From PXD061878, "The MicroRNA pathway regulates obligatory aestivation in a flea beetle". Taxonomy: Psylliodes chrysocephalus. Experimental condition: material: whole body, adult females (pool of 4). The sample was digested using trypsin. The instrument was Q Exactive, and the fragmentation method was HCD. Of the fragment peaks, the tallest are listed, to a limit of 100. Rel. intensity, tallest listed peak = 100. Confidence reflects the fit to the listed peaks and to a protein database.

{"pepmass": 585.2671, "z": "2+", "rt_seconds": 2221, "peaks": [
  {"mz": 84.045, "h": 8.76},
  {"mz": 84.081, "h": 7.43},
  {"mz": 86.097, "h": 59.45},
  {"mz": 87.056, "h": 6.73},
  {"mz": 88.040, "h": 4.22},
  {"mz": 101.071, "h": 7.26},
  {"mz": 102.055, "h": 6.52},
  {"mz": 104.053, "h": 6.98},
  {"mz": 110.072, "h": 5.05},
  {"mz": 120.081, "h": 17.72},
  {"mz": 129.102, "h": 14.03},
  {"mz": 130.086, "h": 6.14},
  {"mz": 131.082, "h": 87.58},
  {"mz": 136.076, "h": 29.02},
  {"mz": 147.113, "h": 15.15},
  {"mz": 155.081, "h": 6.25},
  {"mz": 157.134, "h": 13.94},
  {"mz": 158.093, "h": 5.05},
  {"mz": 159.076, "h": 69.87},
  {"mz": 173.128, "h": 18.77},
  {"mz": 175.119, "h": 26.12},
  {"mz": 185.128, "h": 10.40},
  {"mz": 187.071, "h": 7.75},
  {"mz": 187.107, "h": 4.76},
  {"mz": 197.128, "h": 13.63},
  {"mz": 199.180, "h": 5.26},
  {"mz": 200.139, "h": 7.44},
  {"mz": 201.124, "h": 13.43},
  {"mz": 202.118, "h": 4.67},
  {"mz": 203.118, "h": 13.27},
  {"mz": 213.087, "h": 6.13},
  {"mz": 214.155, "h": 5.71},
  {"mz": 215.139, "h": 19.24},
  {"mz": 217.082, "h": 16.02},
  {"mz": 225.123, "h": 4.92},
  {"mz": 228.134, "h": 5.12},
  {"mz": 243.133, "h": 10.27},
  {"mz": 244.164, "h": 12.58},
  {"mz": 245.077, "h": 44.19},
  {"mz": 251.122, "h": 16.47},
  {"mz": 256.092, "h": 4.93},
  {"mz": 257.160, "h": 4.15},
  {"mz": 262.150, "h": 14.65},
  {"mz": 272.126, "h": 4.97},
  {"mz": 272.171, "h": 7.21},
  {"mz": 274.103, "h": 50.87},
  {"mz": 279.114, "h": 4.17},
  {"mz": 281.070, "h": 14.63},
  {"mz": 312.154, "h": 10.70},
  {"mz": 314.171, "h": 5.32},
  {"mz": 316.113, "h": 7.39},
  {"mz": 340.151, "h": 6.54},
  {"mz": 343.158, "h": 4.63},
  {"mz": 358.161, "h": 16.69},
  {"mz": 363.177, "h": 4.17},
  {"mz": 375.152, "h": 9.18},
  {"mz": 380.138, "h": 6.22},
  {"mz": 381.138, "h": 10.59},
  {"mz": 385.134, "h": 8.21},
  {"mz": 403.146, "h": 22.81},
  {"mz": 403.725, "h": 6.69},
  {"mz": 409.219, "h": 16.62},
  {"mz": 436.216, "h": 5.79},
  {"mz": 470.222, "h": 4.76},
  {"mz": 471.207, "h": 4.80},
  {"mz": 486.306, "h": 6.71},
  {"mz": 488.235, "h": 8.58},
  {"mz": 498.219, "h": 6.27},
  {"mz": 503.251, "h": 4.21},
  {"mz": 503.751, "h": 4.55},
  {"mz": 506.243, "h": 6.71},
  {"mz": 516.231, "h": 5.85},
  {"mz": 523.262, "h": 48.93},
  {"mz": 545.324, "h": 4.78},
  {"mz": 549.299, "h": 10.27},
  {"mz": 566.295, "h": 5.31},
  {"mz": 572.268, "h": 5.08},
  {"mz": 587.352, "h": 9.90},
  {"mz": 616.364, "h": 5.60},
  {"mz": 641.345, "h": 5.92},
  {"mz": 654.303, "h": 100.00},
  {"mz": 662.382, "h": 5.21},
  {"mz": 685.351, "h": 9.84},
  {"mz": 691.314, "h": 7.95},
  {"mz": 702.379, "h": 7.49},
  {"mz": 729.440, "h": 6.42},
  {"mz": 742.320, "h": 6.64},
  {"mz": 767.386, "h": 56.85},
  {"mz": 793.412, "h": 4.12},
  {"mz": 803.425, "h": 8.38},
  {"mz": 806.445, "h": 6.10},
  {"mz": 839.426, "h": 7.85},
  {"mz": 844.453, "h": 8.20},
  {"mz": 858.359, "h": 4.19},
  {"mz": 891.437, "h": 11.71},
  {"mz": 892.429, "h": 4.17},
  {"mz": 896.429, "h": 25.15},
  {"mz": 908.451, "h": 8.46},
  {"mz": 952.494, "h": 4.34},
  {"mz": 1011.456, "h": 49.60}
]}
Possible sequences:
1. SADELMNFSR (confident)
Molecular formula: C48H76N14O18S; Theoretical neutral mass: 1168.5183 Da; Mass error: +1.2 ppm; Matched intensity: 63%; Bond coverage: 8 of 9; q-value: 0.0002; Source protein: T-complex protein 1 subunit theta (PSYICH_LOCUS4085, A0A9P0CHY5); Position in protein: 261-270; Species: Psylliodes chrysocephalus; Residues whose order the peaks leave open: S1-A2
Identified fragments: 175.119 y1+, 262.150 y2+, 409.219 y3+, 523.262 y4+, 654.303 y5+, 767.386 y6+, 896.429 y7+, 1011.456 y8+, 159.076 b2+, 274.103 b3+, 403.146 b4+, 516.231 b5+, 158.093 y1-NH3+, 256.092 b3-H2O+, 385.134 b4-H2O+, 498.219 b5-H2O+, 131.082 a2+, 375.152 a4+, 488.235 a5+, 187.071 AD internal, 215.139 EL-CO internal, 217.082 DE-CO internal, 225.123 EL-H2O internal, 243.133 EL internal, 245.077 DE internal, 316.113 ADE internal, 340.151 DEL-H2O internal, 358.161 DEL internal, 506.243 LMNF internal, 84.045 Imm-E-H2O, 86.097 Imm-L/I, 87.056 Imm-N, 88.040 Imm-D, 102.055 Imm-E, 104.053 Imm-M, 120.081 Imm-F
Likely co-fragmented peptide: YPDMILSSSR, charge 2, m/z 584.79; its peaks: 436.216 y4+, 549.299 y5+, 662.382 y6+, 908.451 y8+